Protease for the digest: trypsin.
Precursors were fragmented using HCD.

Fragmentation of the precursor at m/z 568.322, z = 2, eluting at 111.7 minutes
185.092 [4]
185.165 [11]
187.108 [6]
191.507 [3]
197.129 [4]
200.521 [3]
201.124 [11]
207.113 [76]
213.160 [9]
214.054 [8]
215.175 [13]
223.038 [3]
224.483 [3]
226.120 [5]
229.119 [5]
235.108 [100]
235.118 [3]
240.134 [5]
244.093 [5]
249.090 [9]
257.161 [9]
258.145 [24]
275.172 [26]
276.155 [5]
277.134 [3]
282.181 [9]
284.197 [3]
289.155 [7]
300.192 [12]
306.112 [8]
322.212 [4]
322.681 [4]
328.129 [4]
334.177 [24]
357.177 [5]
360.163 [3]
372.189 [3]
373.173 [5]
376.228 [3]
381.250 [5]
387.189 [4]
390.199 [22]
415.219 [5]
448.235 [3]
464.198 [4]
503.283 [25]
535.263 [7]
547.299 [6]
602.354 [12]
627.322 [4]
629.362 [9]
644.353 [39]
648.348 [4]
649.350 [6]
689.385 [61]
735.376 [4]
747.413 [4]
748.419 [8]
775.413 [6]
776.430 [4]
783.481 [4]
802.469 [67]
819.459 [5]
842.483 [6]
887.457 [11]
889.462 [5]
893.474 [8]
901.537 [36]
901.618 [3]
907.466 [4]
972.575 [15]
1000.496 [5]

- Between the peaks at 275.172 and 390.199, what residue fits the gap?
  That is a gap of 115.027, so it matches aspartate (D) (residue mass 115.027).

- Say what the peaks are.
  m/z 275.17: y2+ +QK
m/z 390.20: y3+ +D
m/z 503.28: y4+ +I
m/z 602.35: y5+ +V
m/z 689.39: y6+ +S
m/z 802.47: y7+ +L
m/z 901.54: y8+ +V
m/z 972.58: y9+ +A
m/z 235.11: b2+ +YA
m/z 334.18: b3+ +V
m/z 257.16: y2-H2O+
m/z 258.15: y2-NH3+
m/z 372.19: y3-H2O+
m/z 373.17: y3-NH3+
m/z 207.11: a2+
m/z 185.17: internal-VL-CO
m/z 187.11: internal-SV
m/z 201.12: internal-LS
m/z 213.16: internal-VL
m/z 229.12: internal-ID
m/z 244.09: internal-DQ
m/z 282.18: internal-VLS-H2O
m/z 284.20: internal-AVL
m/z 300.19: internal-VLS
m/z 357.18: internal-IDQ
m/z 415.22: internal-SVID

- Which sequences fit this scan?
  YAVLSVIDQK
Confidence in the match: 99%
Alternatives: none